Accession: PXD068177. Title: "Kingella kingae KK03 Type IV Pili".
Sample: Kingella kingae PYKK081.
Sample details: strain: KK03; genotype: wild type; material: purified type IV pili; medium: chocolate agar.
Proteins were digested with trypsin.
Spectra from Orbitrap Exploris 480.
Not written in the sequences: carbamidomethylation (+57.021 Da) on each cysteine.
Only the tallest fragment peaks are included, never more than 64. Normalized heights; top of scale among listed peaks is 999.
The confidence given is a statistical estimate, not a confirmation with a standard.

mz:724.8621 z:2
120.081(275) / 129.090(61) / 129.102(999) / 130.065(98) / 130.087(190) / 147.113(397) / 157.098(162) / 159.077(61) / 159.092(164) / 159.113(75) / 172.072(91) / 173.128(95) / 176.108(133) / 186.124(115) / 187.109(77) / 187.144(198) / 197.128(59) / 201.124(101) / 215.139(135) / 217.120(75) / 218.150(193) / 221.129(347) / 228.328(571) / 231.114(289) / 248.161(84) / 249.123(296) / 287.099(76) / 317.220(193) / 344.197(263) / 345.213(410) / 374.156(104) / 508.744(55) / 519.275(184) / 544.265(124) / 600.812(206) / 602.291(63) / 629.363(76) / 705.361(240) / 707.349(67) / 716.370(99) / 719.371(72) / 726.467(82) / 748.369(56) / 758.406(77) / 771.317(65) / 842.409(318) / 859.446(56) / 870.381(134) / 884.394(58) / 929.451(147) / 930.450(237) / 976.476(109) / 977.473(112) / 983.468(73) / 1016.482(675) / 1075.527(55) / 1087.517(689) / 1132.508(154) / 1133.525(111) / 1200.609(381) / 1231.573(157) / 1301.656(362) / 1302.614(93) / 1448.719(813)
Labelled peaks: 147.113 y1 | 218.150 y2 | 317.220 y3 | 519.275 y5 | 705.361 y6 | 842.409 y7 | 929.451 y8 | 1016.482 y9 | 508.744 y9++ | 1087.517 y10 | 544.265 y10++ | 1200.609 y11 | 600.812 y11++ | 1301.656 y12 | 249.123 b2 | 930.450 b8 | 1132.508 b10 | 1231.573 b11 | 1302.614 b12 | 129.102 y1-H2O | 130.087 y1-NH3 | 201.124 y2-NH3 | 231.114 b2-H2O | 344.197 b3-H2O | 221.129 a2 | 1448.719 precursor | 159.077 internal AS | 187.144 internal TL-CO | 197.128 internal TL-H2O | 215.139 internal TL | 120.081 immonium F | 159.092 immonium W
Assignment: FTLASSHWSDVAK
Est. probability: 99%
Theoretical neutral mass: 1447.7096 Da
Mass error: +0.0 ppm
Bonds covered: 11 of 12
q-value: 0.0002
Taxon: Kingella kingae
Neutral mass: 1447.710 Da
Residues whose order the peaks leave open: S9-D10